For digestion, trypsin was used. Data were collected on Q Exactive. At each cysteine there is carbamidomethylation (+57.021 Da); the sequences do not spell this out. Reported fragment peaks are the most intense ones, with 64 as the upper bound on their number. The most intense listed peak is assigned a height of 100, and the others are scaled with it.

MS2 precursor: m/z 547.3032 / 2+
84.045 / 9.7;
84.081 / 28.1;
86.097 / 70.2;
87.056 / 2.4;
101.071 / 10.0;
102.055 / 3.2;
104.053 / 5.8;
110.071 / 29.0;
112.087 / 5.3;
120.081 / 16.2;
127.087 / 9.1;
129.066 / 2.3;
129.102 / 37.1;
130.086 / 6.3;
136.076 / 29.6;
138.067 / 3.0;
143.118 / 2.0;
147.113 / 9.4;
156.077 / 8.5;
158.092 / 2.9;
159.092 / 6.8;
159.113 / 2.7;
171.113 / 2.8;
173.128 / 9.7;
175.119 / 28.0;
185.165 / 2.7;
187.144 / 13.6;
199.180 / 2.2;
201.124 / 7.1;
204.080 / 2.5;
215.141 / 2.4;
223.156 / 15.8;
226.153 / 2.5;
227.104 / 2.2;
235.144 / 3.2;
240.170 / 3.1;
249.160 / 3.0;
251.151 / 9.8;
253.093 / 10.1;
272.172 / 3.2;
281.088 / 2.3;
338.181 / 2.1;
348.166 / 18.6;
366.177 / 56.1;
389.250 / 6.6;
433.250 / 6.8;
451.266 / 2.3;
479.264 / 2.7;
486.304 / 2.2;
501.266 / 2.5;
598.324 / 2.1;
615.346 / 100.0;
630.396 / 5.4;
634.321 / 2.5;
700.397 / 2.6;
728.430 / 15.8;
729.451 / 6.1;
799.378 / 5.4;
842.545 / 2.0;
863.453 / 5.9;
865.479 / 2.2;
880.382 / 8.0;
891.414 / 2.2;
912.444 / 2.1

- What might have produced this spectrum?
  * LDHIPELTR (confidence 0.99)

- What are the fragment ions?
  615.346 = y5; 86.097 = imm. L/I; 366.177 = b3; 110.071 = imm. H; 175.119 = y1; 348.166 = b3-18; 223.156 = internal HI-28; 728.430 = y6; 187.144 = internal LT-28; 253.093 = internal DH; 251.151 = internal HI; 84.045 = imm. E-18; 201.124 = a2; 433.250 = y7^2+; 389.250 = y3; 112.087 = imm. R-17; 102.055 = imm. E; 158.092 = y1-17; 479.264 = b4; 501.266 = y4-17; 215.141 = internal LT; 451.266 = a4; 227.104 = internal PE; 865.479 = y7; 598.324 = y5-17; 338.181 = a3

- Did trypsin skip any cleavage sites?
  There are none.

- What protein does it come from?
  Uncharacterized protein (DPMN_094886, A0A9D4L5H9), residues 544 to 552.